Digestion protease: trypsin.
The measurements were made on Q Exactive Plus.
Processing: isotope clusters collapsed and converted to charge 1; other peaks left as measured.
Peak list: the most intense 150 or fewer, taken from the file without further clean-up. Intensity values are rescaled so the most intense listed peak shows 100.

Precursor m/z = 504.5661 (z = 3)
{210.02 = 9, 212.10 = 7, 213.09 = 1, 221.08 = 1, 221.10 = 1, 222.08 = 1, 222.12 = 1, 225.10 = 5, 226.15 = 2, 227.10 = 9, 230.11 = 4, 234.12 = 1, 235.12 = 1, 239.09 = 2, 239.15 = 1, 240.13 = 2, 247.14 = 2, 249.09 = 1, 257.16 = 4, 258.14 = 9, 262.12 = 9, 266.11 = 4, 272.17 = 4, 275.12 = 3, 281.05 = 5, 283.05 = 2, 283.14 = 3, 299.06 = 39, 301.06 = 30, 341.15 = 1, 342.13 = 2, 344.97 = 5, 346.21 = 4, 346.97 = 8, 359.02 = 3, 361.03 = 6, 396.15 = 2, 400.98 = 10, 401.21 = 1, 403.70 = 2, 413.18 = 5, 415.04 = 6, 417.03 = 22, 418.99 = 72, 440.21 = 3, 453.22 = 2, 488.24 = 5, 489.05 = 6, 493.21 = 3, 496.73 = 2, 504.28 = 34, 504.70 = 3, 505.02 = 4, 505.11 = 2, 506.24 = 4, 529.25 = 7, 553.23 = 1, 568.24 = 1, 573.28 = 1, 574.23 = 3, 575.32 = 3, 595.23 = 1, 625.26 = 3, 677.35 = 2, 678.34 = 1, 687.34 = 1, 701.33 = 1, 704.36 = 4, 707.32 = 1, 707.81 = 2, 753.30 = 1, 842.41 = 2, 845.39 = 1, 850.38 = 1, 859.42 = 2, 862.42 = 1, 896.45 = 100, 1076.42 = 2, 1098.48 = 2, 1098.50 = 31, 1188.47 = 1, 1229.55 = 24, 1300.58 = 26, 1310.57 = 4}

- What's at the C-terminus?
  The residue is arginine (R).

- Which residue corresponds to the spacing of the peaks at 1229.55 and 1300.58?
  Gap 71.03: alanine (A), residue mass 71.04.

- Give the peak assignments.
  {"529.25": "y(4)", "896.45": "y(7) +PNR", "506.24": "y(8)²⁺ +D", "1098.50": "y(9) +S", "1229.55": "y(10) +M", "1300.58": "y(11) +A", "212.10": "b(2) +NP", "283.14": "b(3) +A", "440.21": "y(7)-NH3²⁺", "266.11": "b(3)-NH3"}

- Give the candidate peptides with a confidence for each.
  NPAMSDPNRPPC(cam)R 99%

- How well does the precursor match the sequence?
  Calculation gives m/z 504.5662, hence an error of -0.3 ppm.

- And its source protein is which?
  Carboxypeptidase E (CPE, P16870), residues 289 to 301.

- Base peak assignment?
  m/z 896.45: y(7), the last 7 residues (PNRPPCR), charge 1+.

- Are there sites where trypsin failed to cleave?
  No missed sites.